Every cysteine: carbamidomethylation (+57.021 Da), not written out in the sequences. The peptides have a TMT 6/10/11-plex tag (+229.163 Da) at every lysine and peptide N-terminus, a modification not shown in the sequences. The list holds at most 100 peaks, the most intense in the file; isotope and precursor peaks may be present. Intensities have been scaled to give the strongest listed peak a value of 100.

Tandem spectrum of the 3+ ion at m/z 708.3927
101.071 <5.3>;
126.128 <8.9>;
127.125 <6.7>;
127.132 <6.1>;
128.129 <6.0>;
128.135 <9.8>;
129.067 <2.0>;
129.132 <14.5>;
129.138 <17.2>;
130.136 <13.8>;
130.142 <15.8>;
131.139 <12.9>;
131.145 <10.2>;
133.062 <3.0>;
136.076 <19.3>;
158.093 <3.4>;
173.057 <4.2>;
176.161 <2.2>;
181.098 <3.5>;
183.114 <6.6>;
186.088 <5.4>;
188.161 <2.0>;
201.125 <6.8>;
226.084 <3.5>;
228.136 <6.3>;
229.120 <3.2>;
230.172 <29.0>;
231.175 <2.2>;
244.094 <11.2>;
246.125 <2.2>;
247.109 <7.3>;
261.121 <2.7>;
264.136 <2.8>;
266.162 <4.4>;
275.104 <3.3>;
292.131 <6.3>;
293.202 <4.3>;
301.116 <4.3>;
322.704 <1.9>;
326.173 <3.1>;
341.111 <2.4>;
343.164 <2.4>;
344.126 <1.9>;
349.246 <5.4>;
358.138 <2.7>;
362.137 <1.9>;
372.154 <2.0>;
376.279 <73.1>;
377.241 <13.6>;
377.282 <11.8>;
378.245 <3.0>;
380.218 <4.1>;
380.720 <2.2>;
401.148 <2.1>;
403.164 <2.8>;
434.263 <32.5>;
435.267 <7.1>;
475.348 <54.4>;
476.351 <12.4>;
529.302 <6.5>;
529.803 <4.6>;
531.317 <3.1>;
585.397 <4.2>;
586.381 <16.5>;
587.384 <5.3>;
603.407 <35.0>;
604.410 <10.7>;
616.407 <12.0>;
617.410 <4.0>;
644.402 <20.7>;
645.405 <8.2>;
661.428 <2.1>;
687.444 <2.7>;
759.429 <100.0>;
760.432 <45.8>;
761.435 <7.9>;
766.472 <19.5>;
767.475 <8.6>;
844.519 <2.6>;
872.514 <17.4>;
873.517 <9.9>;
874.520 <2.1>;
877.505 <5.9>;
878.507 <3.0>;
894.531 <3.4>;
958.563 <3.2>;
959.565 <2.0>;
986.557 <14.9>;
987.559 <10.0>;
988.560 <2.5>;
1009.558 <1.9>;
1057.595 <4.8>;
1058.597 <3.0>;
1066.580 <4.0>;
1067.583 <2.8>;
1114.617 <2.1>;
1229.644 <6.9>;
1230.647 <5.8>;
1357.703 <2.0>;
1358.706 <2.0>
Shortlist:
1) FGPLDLNAGDQYQVK [99%]
Modified residues: only the fixed ones
Calculated monoisotopic mass: 2122.1464 Da
Precursor error: +4.6 ppm
Matched intensity: 92%
From protein: UPF0251 protein Dhaf_1981 (Dhaf_1981, B8FRA6)
Residues the ladder does not order: none
Peak identities:
376.279,y1
475.348,y2
603.407,y3
766.472,y4
894.531,y5
1009.558,y6
1066.580,y7
377.241,b1
434.263,b2
531.317,b3
644.402,b4
759.429,b5
872.514,b6
986.557,b7
1057.595,b8
1114.617,b9
1229.644,b10
1357.703,b11
585.397,y3-H2O
586.381,y3-NH3
877.505,y5-NH3
349.246,a1
616.407,a4
844.519,a6
958.563,a7
129.067,internal-AG
158.093,internal-NA-CO
173.057,internal-GD
186.088,internal-NA
201.125,internal-LD-CO
228.136,internal-LN
229.120,internal-LD
244.094,internal-DQ
264.136,internal-QY-CO
292.131,internal-QY
301.116,internal-GDQ
326.173,internal-PLD
343.164,internal-DLN
358.138,internal-NAGD
372.154,internal-AGDQ
101.071,immonium Q
136.076,immonium Y
230.172,whole tag
126.128,reporter ion
127.125,reporter ion
127.132,reporter ion
128.129,reporter ion
128.135,reporter ion
129.132,reporter ion
129.138,reporter ion
130.136,reporter ion
130.142,reporter ion
131.139,reporter ion
131.145,reporter ion
231.175,whole tag iso1
377.282,y1 iso1
378.245,b1 iso1
435.267,b2 iso1
476.351,y2 iso1
587.384,y3-NH3 iso1
604.410,y3 iso1
617.410,a4 iso1
645.405,b4 iso1
760.432,b5 iso1
761.435,b5 iso2
767.475,y4 iso1
873.517,b6 iso1
874.520,b6 iso2
878.507,y5-NH3 iso1
959.565,a7 iso1
987.559,b7 iso1
988.560,b7 iso2
1058.597,b8 iso1
1067.583,y7 iso1
1230.647,b10 iso1
1358.706,b11 iso1

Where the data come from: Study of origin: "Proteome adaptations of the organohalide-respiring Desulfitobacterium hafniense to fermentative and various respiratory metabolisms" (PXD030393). The sample is from Desulfitobacterium hafniense DCB-2. Sample conditions: strain: DCB-2; material: cells; extract: OFF-Gel peptide fraction; fraction: 01. Enzyme used for proteolysis: trypsin. The fragmentation method was HCD, and the measurements were made on Orbitrap Fusion Lumos.